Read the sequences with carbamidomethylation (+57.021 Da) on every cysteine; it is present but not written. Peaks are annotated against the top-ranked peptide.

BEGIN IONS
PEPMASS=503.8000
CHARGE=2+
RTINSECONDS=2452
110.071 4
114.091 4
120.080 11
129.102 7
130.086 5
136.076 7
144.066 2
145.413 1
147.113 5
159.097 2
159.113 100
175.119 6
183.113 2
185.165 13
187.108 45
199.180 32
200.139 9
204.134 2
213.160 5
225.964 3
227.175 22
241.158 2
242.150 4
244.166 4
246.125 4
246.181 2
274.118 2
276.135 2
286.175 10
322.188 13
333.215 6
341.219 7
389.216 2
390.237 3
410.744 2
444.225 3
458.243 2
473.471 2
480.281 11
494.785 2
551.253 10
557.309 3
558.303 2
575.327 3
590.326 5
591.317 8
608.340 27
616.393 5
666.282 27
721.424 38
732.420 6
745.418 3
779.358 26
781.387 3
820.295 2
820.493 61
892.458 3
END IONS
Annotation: a2 159.11; y7 820.49; b2 187.11; y6 721.42; y5 608.34; internal-VI-CO 185.17; immonium F 120.08; y4 480.28; b3 286.18; y5-NH3 591.32; internal-VIQ 341.22; y1-H2O 129.10; y3 333.22; y1 147.11; y1-NH3 130.09; internal-VI 213.16; y5-H2O 590.33; internal-IQ 242.15; internal-QF 276.14; internal-IQF 389.22; y2 246.18
Candidates, best first:
1. SVVIQFSVK [very high, 99%]
Modifications: none
Mass error: -0.4 ppm
Share of listed intensity explained: 62%
Backbone bonds with an ion: 7 of 8
Order not fixed by the main ion series: S1-V2

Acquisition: Sample origin: Scophthalmus maximus. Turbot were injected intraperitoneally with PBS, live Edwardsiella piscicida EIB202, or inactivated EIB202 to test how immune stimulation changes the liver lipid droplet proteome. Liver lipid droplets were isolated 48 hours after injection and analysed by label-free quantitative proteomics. Sample conditions: material: liver lipid droplets; time: 48 hours post-injection; treatment: PBS injection (control). Digestion protease: trypsin. The mass spectrometer used was Q Exactive HF, with HCD as the fragmentation method.